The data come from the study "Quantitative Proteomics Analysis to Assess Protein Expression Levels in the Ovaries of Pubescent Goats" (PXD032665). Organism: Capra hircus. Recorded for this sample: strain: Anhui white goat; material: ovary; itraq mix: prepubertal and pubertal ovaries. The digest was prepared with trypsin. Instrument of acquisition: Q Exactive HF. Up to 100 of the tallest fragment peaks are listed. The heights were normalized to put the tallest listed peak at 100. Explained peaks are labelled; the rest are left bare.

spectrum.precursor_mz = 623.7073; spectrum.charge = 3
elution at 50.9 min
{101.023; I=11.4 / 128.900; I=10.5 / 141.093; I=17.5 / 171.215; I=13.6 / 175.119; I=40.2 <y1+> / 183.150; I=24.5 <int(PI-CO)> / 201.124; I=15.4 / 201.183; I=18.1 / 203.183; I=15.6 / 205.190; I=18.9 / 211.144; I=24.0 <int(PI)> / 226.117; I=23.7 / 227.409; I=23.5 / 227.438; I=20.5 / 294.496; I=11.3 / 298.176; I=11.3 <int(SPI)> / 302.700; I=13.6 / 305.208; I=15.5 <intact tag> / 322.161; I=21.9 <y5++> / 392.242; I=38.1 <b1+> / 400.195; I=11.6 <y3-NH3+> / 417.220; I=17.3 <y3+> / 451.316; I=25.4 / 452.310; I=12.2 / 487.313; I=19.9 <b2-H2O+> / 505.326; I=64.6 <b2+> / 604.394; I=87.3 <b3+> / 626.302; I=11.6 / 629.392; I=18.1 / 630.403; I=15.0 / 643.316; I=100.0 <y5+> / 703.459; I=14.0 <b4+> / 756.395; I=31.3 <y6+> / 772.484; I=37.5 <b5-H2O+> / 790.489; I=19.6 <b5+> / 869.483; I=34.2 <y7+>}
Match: (+304.21)-SIVVSPILIPENQR (0.99)
Chemical formula: C77[13C]7H145N22[15N]O24 | Calculated mass: 1868.1038 Da | Precursor error: -2.0 ppm | Share of listed intensity explained: 67% | Cleavages seen: 10 of 13 | Neutral mass: 1868.100 Da | Order not fixed by the main ion series: P6-I7, P10-E11, N12-Q13